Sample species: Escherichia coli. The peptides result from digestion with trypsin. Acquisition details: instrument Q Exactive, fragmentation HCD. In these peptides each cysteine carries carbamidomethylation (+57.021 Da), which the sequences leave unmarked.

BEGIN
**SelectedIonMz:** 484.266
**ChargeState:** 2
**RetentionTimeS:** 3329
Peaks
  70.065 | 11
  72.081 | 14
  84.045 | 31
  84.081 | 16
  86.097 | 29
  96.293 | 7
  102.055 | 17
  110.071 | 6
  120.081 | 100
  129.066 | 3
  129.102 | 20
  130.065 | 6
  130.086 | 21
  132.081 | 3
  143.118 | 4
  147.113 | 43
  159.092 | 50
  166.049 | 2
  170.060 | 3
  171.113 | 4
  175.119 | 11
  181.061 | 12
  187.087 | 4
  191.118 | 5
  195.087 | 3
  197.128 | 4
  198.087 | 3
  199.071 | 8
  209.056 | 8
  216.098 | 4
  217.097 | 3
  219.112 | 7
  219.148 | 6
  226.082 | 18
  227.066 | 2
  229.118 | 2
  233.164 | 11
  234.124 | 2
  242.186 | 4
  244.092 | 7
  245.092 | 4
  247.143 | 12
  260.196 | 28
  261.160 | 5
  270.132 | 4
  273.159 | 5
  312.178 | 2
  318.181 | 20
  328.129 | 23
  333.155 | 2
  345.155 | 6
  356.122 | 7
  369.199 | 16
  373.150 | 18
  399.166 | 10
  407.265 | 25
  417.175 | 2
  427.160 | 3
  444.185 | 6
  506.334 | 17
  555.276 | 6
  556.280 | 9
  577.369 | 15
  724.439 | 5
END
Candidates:
* ENFAVFLK [confident, 99%]
Mods: none
Monoisotopic mass: 966.5175 Da
Source protein: Mannonate dehydratase (uxuA, Q8XEG9)
Protein positions: 210-217
Species: Escherichia coli
Measured neutral mass: 966.517 Da
Stretches of unproven order: E1-N2
Annotated peaks: 72.081 immonium V | 84.045 immonium E-H2O | 84.081 immonium K-NH3 | 86.097 immonium L/I | 102.055 a1 | 120.081 immonium F | 129.102 y1-H2O | 130.086 y1-NH3 | 143.118 AV-CO internal | 147.113 y1 | 171.113 AV internal | 191.118 FA-CO internal | 216.098 a2 | 219.112 FA internal | 219.148 VF-CO internal | 226.082 b2-H2O | 227.066 b2-NH3 | 233.164 FL-CO internal | 242.186 y2-H2O | 244.092 b2 | 247.143 VF internal | 260.196 y2 | 261.160 FL internal | 318.181 FAV internal | 333.155 NFA internal | 373.150 b3-H2O | 407.265 y3 | 444.185 b4-H2O | 506.334 y4 | 577.369 y5 | 724.439 y6